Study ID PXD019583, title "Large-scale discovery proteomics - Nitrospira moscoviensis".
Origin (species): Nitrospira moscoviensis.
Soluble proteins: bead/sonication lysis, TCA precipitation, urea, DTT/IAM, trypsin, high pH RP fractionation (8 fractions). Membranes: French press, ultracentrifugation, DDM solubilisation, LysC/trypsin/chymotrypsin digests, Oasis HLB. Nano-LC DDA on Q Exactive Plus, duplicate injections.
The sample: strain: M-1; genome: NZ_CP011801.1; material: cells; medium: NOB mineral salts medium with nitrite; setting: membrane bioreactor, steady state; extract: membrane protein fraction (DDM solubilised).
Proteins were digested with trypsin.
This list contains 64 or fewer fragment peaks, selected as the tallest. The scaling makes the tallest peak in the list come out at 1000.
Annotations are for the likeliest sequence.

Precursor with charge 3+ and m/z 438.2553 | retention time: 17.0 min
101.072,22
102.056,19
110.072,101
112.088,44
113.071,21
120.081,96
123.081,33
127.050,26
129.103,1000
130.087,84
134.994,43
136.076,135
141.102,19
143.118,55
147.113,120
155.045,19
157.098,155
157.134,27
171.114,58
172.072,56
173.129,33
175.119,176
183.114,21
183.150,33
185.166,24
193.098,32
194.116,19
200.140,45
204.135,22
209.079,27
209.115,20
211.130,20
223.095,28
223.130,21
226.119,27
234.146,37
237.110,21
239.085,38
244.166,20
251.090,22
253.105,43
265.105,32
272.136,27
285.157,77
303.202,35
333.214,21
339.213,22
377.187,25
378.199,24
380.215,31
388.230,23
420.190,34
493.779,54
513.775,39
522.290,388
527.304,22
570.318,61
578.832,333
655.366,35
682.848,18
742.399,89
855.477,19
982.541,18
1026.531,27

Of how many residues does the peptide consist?
It contains 12 residues.

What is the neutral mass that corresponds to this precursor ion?
1311.744 Da, from (m/z − 1.00728) × 3.

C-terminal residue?
R (arginine).

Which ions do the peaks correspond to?
175.119 [y1]; 388.230 [y3]; 380.215 [y6++]; 493.779 [y8++]; 522.290 [y9++]; 578.832 [y10++]; 157.098 [b2]; 272.136 [y2-NH3]; 527.304 [y4-NH3]; 655.366 [y5-NH3]; 742.399 [y6-NH3]; 855.477 [y7-NH3]; 513.775 [y9-NH3++]; 570.318 [y10-NH3++]; 129.103 [a2]; 143.118 [int. LG-CO]; 171.114 [int. LG]; 172.072 [int. GN]; 285.157 [int. LGN]; 101.072 [immonium Q]; 112.088 [immonium R-NH3]

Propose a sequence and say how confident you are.
GVLGNLSQRVNR
Match confidence: almost certain

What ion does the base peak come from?
At m/z 129.103: a2, corresponding to the first 2 residues (GV), charge 1+, minus CO.